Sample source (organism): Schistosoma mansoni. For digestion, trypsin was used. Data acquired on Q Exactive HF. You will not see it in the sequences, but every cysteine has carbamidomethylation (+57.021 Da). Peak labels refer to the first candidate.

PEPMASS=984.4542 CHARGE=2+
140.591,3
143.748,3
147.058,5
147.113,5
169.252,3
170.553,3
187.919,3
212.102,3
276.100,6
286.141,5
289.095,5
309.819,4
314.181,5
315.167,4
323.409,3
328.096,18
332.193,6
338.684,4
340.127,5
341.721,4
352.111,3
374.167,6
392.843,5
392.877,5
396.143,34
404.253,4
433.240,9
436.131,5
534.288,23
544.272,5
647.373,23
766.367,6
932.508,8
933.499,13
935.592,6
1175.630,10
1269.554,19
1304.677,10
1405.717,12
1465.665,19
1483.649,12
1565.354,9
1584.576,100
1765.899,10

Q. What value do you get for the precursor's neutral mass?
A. M = (m/z − 1.00728) × 2 = 1966.894 Da.

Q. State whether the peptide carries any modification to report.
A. Yes, this peptide has oxidation on M3.

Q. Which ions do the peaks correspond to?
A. 147.113 (y1 +K); 332.193 (y3 +QG); 433.240 (y4 +T); 534.288 (y5 +T); 647.373 (y6 +L); 932.508 (y9 +DGI); 289.095 (b2 +QC); 436.131 (b3 +M[Oxidation]); 314.181 (y3-18); 315.167 (y3-17)

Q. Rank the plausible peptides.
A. QCM[Oxidation]QTEEIDGILTTQGK
How sure: very high, 99%
Next best: nothing close

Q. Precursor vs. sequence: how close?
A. The calculated m/z equals 984.4561; accordingly, the error equals -1.9 ppm.

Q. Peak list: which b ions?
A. b2 and b3.